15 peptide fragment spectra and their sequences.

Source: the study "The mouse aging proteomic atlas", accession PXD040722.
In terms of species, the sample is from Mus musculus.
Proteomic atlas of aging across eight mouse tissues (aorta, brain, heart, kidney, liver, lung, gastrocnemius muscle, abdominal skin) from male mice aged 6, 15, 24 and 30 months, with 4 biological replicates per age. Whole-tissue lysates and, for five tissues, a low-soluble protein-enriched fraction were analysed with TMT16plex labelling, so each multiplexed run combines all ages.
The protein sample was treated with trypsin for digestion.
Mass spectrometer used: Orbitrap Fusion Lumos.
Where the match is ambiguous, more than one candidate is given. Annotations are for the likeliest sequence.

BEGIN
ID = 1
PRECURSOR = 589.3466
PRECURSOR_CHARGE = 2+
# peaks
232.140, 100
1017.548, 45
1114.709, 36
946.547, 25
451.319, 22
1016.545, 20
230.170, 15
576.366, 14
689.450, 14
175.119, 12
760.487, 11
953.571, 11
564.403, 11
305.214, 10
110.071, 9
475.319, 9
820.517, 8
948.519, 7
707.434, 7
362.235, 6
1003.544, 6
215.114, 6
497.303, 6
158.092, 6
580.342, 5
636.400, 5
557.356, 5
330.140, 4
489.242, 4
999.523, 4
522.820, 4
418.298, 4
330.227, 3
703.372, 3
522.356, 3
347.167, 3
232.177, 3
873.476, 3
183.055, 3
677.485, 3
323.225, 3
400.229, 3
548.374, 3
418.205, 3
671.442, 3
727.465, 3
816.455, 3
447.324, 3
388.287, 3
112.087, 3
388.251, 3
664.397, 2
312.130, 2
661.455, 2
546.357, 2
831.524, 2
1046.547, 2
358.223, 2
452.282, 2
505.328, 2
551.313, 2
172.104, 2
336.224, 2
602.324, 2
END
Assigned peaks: 112.087 = imm. R-NH3, 158.092 = y1-NH3+, 175.119 = y1+, 215.114 = y2-NH3+, 232.140 = y2+, 305.214 = intact tag, 330.140 = y3-NH3+, 347.167 = y3+, 362.235 = b1+, 418.205 = y4+, 447.324 = a2+, 475.319 = b2+, 489.242 = y5+, 548.374 = a3+, 576.366 = b3+, 580.342 = parent-H2O++, 602.324 = y6+, 661.455 = a4+, 671.442 = b4-H2O+, 689.450 = b4+, 703.372 = y7+, 760.487 = b5+, 816.455 = y8+, 831.524 = b6+, 946.547 = b7+
Best candidate: [+304.2071]-GLTIAADGR
Match probability: 99%
Mass error: -0.1 ppm

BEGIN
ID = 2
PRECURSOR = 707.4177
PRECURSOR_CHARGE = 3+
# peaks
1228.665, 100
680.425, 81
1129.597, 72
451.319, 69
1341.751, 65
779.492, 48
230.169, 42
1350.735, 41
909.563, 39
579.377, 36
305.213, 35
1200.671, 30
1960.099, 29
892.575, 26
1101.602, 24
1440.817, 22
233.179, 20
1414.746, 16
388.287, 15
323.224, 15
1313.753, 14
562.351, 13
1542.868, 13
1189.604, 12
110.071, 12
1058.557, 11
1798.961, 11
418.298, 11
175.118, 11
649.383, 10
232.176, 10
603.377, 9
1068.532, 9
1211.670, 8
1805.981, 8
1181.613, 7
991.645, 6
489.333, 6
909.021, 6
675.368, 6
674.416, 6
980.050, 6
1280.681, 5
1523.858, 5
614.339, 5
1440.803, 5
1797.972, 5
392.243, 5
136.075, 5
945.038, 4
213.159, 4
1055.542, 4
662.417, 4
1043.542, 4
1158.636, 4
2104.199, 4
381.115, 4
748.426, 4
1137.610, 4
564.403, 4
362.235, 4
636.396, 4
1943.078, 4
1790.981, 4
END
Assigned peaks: 213.159 = int(VI), 305.213 = intact tag, 362.235 = b1+, 451.319 = y1+, 562.351 = y2-NH3+, 579.377 = y2+, 662.417 = y3-H2O+, 680.425 = y3+, 779.492 = y4+, 892.575 = y5+, 909.563 = b3+, 991.645 = y6+, 1058.557 = b4+, 1101.602 = a5+, 1129.597 = b5+, 1200.671 = a6+, 1211.670 = y8+, 1228.665 = b6+, 1313.753 = a7+, 1341.751 = b7+, 1440.817 = b8+, 1523.858 = b9-H2O+
Best candidate: [+304.2071]-GK[+304.2071]DC[+45.9877]AVIVTQK[+304.2071]
Match probability: 90%

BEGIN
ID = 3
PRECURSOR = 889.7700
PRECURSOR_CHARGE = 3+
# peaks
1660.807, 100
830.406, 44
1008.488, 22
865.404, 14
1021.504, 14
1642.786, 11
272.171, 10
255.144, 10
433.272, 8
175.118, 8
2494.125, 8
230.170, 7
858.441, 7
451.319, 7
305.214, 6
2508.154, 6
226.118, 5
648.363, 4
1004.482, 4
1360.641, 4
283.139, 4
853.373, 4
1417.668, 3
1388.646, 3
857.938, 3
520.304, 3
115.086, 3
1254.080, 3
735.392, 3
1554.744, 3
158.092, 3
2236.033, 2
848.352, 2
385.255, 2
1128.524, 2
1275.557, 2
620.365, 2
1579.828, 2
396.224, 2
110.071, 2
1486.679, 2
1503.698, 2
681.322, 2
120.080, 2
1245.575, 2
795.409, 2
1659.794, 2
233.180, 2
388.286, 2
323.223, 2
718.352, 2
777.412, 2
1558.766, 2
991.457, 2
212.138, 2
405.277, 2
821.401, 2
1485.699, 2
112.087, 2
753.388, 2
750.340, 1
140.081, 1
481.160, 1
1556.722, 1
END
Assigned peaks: 112.087 = imm. R-NH3, 120.080 = imm. F, 158.092 = y1-NH3+, 175.118 = y1+, 226.118 = int(PQ), 255.144 = y2-NH3+, 272.171 = y2+, 283.139 = int(PQG), 305.214 = intact tag, 385.255 = y3+, 396.224 = int(PQGL), 405.277 = a1+, 433.272 = b1+, 520.304 = b2+, 620.365 = a3+, 648.363 = b3+, 681.322 = y5+, 735.392 = b4+, 750.340 = y6-H2O+, 821.401 = y14-H2O++, 830.406 = y14++, 865.404 = y7+, 991.457 = b7-NH3+, 1004.482 = y8-NH3+, 1008.488 = b7+, 1021.504 = y8+, 1360.641 = y11-NH3+, 1417.668 = y12-NH3+, 1642.786 = y14-NH3+, 1659.794 = y14+
Best candidate: [+304.2071]-QSQSTGDPQGLQDRPSC[+45.9877]FIPR
Match probability: 90%

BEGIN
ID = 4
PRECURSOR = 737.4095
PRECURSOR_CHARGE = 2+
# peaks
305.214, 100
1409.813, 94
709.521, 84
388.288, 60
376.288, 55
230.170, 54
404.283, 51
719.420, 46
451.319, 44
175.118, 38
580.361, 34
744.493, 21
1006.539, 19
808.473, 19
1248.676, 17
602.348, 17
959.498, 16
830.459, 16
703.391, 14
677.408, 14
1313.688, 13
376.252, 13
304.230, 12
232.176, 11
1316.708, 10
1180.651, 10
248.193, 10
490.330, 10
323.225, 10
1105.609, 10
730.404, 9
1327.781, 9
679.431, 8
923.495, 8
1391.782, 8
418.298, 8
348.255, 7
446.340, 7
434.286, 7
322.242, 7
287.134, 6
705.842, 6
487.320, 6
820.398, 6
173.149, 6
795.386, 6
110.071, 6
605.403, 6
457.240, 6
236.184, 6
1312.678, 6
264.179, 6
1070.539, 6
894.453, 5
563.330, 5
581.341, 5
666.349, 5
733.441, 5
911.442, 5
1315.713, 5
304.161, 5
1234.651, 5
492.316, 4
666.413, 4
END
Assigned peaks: 305.214 = intact tag, 376.288 = a1+, 404.283 = b1+, 434.286 = y1-NH3+, 451.319 = y1+, 487.320 = b2-CH4SO+, 563.330 = y2-NH3+, 580.361 = y2+, 602.348 = b3-CH4SO+, 666.349 = b3+, 679.431 = y3+, 795.386 = b4+, 808.473 = y4+, 830.459 = b5-CH4SO+, 894.453 = b5+, 923.495 = y5+, 959.498 = b6-CH4SO+, 1006.539 = y6-CH4SO+, 1070.539 = y6+
Best candidate: [+304.2071]-VM[+15.9949]DEVEK[+304.2071]
Match probability: 99%
Mass error: +0.2 ppm

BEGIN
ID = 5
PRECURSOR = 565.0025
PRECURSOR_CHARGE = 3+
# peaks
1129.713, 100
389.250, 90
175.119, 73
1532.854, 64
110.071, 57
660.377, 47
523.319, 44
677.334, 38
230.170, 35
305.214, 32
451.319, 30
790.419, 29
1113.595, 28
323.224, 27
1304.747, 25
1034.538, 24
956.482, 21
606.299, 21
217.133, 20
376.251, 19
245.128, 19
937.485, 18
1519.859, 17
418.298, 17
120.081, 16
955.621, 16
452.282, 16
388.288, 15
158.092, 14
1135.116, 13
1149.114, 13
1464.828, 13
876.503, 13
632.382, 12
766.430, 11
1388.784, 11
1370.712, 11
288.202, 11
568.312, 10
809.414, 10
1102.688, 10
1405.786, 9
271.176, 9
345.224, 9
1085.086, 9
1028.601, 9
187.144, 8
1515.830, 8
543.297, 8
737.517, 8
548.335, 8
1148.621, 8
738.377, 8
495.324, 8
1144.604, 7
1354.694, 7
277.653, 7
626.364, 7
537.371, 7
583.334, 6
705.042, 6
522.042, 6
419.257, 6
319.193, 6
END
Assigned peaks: 120.081 = imm. F, 158.092 = y1-NH3+, 175.119 = y1+, 271.176 = y2-NH3+, 288.202 = y2+, 305.214 = intact tag, 389.250 = y3+, 737.517 = b1+, 738.377 = y6+, 809.414 = y7+, 955.621 = b3+, 956.482 = y8+, 1102.688 = b4+, 1304.747 = b6+, 1405.786 = b7+
Best candidate: [+304.2071]-K[+304.2071]FAFSDTLR
Match probability: 99%
Mass error: +0.0 ppm

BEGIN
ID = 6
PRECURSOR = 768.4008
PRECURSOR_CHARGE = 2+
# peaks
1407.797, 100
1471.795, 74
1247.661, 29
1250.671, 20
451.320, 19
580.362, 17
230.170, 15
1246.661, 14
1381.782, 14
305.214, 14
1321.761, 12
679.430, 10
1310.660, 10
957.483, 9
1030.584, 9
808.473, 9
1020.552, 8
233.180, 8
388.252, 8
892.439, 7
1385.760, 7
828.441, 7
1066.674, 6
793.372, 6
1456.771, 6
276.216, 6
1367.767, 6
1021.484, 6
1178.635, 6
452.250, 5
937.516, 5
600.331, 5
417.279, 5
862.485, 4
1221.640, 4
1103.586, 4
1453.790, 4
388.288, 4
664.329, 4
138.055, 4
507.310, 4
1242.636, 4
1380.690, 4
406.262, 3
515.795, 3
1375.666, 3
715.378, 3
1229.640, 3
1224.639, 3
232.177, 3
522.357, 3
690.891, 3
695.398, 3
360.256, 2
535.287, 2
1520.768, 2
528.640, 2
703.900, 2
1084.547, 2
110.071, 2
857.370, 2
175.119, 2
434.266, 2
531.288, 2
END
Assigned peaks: 305.214 = intact tag, 451.320 = y1+, 452.250 = b1+, 535.287 = b2-CH4SO+, 580.362 = y2+, 664.329 = b3-CH4SO+, 679.430 = y3+, 793.372 = b4-CH4SO+, 808.473 = y4+, 857.370 = b4+, 892.439 = b5-CH4SO+, 937.516 = y5+, 1020.552 = y6-CH4SO+, 1021.484 = b6-CH4SO+, 1084.547 = y6+
Best candidate: [+304.2071]-M[+15.9949]M[+15.9949]EEVEK[+304.2071]
Match probability: 90%
Mass error: +0.2 ppm

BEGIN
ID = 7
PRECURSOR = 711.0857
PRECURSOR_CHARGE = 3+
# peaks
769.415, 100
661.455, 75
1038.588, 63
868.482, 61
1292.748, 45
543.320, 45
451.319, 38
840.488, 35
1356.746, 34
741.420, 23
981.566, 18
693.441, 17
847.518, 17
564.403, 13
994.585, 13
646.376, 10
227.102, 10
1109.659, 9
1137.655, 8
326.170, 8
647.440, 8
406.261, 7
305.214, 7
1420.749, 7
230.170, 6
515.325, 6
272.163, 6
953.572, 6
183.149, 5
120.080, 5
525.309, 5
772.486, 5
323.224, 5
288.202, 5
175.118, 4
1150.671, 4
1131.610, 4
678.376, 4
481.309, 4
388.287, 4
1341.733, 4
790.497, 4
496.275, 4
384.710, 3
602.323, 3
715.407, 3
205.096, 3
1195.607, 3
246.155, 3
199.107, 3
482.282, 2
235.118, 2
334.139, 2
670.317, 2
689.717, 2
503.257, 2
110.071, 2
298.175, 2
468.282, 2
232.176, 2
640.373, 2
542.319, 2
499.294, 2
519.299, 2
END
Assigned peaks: 110.071 = imm. H, 120.080 = imm. F, 199.107 = int(PE-CO), 205.096 = int(FG), 227.102 = int(PE), 235.118 = int(HP), 272.163 = b2++, 305.214 = intact tag, 326.170 = int(PEV), 334.139 = int(FGE), 406.261 = b1+, 451.319 = y1+, 482.282 = b6-H2O++, 496.275 = int(PEVIG), 515.325 = a2+, 525.309 = b2-H2O+, 543.320 = b2+, 564.403 = y2+, 640.373 = b3+, 661.455 = y3+, 741.420 = a4+, 769.415 = b4+, 772.486 = y4-H2O+, 790.497 = y4+, 840.488 = a5+, 847.518 = y5+, 868.482 = b5+, 953.572 = a6+, 981.566 = b6+, 994.585 = y6+, 1038.588 = b7+, 1109.659 = a8+, 1137.655 = b8+, 1150.671 = y8+, 1341.733 = b10+
Best candidate: [+304.2071]-THPEVIGVFGEPLK[+304.2071]
Match probability: 99%
Mass error: +0.9 ppm

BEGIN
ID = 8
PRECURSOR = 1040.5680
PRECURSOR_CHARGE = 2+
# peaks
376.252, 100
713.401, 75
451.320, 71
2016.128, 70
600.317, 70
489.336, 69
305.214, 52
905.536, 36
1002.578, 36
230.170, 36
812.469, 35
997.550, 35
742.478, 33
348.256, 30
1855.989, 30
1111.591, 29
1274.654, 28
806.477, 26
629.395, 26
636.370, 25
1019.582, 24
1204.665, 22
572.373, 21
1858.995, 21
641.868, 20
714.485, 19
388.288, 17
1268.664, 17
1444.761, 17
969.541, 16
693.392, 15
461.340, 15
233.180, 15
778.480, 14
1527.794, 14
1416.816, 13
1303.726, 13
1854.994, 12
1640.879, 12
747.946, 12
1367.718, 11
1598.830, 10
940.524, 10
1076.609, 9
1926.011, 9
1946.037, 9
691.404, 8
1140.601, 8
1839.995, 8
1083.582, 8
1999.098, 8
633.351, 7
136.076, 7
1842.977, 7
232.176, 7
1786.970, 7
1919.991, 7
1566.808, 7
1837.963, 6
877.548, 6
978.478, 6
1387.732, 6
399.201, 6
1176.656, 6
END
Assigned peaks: 136.076 = imm. Y, 305.214 = intact tag, 348.256 = a1+, 376.252 = b1+, 399.201 = int(NGQV), 451.320 = y1+, 461.340 = a2+, 489.336 = b2+, 572.373 = b3-CH4SO+, 600.317 = y2+, 629.395 = b4-CH4SO+, 636.370 = b3+, 693.392 = b4+, 713.401 = y3+, 742.478 = b5-CH4SO+, 778.480 = a5+, 806.477 = b5+, 812.469 = y4+, 905.536 = b6-CH4SO+, 940.524 = y5+, 969.541 = b6+, 997.550 = y6+, 1019.582 = b7-CH4SO+, 1076.609 = b8-CH4SO+, 1083.582 = b7+, 1111.591 = y7+, 1140.601 = b8+, 1204.665 = b9-CH4SO+, 1268.664 = b9+, 1274.654 = y8+, 1303.726 = b10-CH4SO+, 1387.732 = y9+, 1416.816 = b11-CH4SO+, 1444.761 = y10+, 1527.794 = y11-CH4SO+, 1640.879 = y12-CH4SO+
Best candidate: [+304.2071]-ALM[+15.9949]GLYNGQVLC[+45.9877]K[+304.2071]
Match probability: 90%

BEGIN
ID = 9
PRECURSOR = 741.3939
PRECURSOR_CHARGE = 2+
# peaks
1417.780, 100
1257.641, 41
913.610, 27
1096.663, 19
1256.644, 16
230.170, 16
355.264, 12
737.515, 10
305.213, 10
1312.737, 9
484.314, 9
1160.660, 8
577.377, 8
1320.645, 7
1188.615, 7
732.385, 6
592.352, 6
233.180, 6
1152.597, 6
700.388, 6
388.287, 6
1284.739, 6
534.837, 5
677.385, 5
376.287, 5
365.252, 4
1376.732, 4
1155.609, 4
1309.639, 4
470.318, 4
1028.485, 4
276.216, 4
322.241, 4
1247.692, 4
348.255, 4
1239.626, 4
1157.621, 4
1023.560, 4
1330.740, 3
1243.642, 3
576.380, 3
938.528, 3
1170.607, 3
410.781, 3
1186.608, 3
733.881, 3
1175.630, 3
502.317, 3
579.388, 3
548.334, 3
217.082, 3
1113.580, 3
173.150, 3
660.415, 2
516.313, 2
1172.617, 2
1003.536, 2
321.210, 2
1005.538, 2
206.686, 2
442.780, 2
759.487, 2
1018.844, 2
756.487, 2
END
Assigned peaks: 217.082 = y2-H2O+, 305.213 = intact tag, 732.385 = parent-H2O++, 737.515 = b1+, 1096.663 = b4-CH4SO+, 1160.660 = b4+, 1247.692 = b5+, 1312.737 = b6-CH4SO+, 1376.732 = b6+
Best candidate: [+304.2071]-K[+304.2071]M[+15.9949]FESES
Match probability: 90%
Mass error: +0.2 ppm

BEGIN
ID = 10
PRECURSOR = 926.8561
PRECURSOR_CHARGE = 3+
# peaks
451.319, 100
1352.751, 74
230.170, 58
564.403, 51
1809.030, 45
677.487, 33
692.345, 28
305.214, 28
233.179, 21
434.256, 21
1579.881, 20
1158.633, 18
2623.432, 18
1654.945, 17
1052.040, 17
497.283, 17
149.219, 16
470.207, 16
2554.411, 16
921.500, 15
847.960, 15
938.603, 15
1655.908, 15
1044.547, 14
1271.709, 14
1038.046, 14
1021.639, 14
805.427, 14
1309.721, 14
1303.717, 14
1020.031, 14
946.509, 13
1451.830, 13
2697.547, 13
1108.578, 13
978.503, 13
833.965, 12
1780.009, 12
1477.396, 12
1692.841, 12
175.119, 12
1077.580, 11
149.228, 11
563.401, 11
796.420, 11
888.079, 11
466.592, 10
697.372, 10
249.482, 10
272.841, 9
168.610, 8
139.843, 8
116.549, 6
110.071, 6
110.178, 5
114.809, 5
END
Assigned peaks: 305.214 = intact tag, 434.256 = b1+, 451.319 = y1+, 564.403 = y2+, 677.487 = y3+, 692.345 = b3+, 805.427 = b4+, 938.603 = y5+, 1021.639 = y6-CH4SO+, 1352.751 = b6+, 1451.830 = b7+, 1579.881 = b8+
Best candidate: [+304.2071]-EEELK[+304.2071]DVQNM[+15.9949]NFLLK[+304.2071]
Match probability: 99%
Mass error: +0.3 ppm

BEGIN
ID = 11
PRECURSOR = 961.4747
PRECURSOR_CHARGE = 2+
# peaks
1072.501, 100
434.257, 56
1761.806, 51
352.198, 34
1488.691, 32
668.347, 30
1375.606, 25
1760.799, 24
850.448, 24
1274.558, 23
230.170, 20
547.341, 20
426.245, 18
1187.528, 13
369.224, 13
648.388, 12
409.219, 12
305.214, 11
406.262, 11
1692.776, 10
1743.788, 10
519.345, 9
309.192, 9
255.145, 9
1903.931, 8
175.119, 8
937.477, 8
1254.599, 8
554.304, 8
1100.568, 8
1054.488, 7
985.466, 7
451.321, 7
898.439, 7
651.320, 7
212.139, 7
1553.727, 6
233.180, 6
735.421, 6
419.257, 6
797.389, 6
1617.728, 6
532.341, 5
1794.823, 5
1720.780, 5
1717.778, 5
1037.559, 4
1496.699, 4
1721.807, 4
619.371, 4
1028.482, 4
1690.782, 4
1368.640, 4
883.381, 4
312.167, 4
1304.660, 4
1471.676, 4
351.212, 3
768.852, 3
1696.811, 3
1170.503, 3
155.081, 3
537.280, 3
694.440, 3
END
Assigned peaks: 155.081 = int(GP), 175.119 = y1+, 255.145 = y2-NH3+, 305.214 = intact tag, 351.212 = y3-H2O+, 352.198 = y3-NH3+, 369.224 = y3+, 406.262 = a1+, 409.219 = y4-NH3+, 426.245 = y4+, 434.257 = b1+, 519.345 = a2+, 537.280 = y5-NH3+, 547.341 = b2+, 554.304 = y5+, 648.388 = b3+, 651.320 = y6-NH3+, 668.347 = y6+, 735.421 = b4+, 797.389 = y7+, 850.448 = b5+, 898.439 = y8+, 937.477 = b6+, 985.466 = y9+, 1054.488 = y10-H2O+, 1072.501 = y10+, 1170.503 = y11-NH3+, 1187.528 = y11+, 1254.599 = b9+, 1274.558 = y12+, 1368.640 = b10+, 1375.606 = y13+, 1471.676 = y14-NH3+, 1488.691 = y14+, 1496.699 = b11+, 1553.727 = b12+
Best candidate: [+304.2071]-ELTSDSSTENQGPPR
Match probability: 99%
Mass error: -0.1 ppm

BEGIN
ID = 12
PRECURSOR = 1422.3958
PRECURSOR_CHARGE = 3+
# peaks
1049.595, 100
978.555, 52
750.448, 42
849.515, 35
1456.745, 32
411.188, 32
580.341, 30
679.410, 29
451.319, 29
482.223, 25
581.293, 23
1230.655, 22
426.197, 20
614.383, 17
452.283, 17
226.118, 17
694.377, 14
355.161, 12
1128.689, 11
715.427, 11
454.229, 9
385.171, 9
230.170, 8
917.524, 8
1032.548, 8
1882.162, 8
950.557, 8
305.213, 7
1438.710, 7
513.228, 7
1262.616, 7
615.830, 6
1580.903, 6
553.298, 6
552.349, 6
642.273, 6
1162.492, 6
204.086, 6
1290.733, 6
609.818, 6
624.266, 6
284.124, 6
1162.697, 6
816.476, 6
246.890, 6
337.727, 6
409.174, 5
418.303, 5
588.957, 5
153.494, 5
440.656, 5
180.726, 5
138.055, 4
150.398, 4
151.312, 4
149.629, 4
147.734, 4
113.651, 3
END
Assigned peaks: 226.118 = int(PQ), 284.124 = int(PAD), 305.213 = intact tag, 355.161 = int(PQE), 385.171 = int(PTDA), 411.188 = int(PPTD), 426.197 = int(PQEA), 451.319 = y1+, 452.283 = b1+, 482.223 = int(PPTDA), 513.228 = int(PADTQ), 552.349 = a2+, 580.341 = b2+, 581.293 = int(PPTDAV), 614.383 = y2+, 615.830 = y8++, 642.273 = int(PADTQE), 679.410 = b3+, 715.427 = y3+, 750.448 = b4+, 816.476 = y4+, 849.515 = b5+, 917.524 = y5+, 950.557 = a6+, 978.555 = b6+, 1032.548 = y6+, 1049.595 = b7+, 1230.655 = y8+, 1456.745 = y10+
Best candidate: [+304.2071]-FQVAVEAPPTDAVLPQEAPADTQEPEPTDTTTYK[+304.2071]
Match probability: 90%
Mass error: +2.2 ppm

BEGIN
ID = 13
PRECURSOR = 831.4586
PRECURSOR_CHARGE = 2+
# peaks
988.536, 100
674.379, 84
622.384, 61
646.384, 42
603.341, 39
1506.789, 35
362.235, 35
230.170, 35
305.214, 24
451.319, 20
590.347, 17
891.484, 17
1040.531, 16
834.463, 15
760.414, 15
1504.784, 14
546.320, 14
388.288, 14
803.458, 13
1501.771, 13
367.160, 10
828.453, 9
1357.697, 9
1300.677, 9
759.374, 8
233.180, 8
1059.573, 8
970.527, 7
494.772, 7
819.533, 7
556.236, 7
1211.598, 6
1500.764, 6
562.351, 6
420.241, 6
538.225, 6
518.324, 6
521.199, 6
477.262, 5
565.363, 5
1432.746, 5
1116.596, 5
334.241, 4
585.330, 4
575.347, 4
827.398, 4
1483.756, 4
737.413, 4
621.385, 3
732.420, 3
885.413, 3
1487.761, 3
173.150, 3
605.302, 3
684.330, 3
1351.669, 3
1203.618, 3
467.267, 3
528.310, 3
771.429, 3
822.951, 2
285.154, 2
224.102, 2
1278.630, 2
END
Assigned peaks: 305.214 = intact tag, 334.241 = a1+, 362.235 = b1+, 367.160 = int(PGPD), 451.319 = y1+, 494.772 = y7++, 518.324 = a3+, 528.310 = b3-H2O+, 538.225 = int(PGPDGN), 546.320 = b3+, 565.363 = y2+, 575.347 = a4+, 585.330 = b4-H2O+, 603.341 = b4+, 622.384 = y3+, 646.384 = a5+, 674.379 = b5+, 737.413 = y4+, 771.429 = b6+, 822.951 = parent-NH3++, 828.453 = b7+, 834.463 = y5+, 891.484 = y6+, 970.527 = y7-H2O+, 988.536 = y7+, 1040.531 = b9+, 1059.573 = y8+, 1116.596 = y9+, 1203.618 = y10+, 1211.598 = b11+, 1300.677 = y11+
Best candidate: [+304.2071]-GPSGAPGPDGNK[+304.2071]
Match probability: 99%
Mass error: -0.2 ppm

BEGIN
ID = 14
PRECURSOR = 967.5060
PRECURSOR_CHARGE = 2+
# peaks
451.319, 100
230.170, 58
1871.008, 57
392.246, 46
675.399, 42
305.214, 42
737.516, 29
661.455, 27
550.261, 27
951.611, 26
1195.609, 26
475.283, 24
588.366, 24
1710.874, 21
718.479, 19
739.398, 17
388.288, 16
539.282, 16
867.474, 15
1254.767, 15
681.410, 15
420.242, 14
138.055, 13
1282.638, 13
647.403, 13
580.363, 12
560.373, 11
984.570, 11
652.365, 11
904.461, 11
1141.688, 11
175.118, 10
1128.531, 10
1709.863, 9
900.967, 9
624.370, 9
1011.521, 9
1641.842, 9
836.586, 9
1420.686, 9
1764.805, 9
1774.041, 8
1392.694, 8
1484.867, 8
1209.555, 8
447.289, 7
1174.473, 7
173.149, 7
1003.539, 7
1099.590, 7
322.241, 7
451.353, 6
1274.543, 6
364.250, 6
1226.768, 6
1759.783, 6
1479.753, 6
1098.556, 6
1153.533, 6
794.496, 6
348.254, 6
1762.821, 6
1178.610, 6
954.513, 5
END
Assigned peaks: 305.214 = intact tag, 364.250 = a1+, 392.246 = b1+, 451.319 = y1+, 475.283 = b2-CH4SO+, 539.282 = b2+, 588.366 = b3-CH4SO+, 624.370 = a3+, 652.365 = b3+, 661.455 = y3+, 675.399 = b4-CH4SO+, 718.479 = y4+, 739.398 = b4+, 867.474 = y5+, 954.513 = y6+, 1003.539 = b8-CH4SO+, 1011.521 = y7+, 1098.556 = y8+, 1195.609 = y9+, 1209.555 = b10-CH4SO+, 1282.638 = y10+
Best candidate: [+304.2071]-SM[+15.9949]LSPSGSC[+45.9877]GPIK[+304.2071]
Match probability: 90%

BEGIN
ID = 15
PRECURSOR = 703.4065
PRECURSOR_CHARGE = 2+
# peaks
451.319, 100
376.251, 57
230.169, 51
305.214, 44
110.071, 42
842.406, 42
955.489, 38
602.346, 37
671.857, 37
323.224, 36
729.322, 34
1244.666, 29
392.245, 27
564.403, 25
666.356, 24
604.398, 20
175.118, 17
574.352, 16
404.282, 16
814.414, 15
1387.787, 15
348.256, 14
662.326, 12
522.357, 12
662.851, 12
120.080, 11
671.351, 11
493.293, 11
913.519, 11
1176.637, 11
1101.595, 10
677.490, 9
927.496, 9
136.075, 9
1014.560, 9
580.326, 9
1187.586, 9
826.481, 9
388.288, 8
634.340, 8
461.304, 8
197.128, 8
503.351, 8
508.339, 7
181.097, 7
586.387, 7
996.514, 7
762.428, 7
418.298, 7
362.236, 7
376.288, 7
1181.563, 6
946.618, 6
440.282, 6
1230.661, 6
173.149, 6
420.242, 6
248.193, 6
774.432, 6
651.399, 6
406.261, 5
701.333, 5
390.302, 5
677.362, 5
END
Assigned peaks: 305.214 = intact tag, 392.245 = b1+, 451.319 = y1+, 493.293 = b2+, 564.403 = y2+, 580.326 = b3+, 677.490 = y3+, 729.322 = b4+, 814.414 = a5+, 826.481 = y4+, 842.406 = b5+, 913.519 = y5+, 927.496 = a6+, 955.489 = b6+, 1014.560 = y6+
Best candidate: [+304.2071]-STSC[+45.9877]LLK[+304.2071]
Match probability: 90%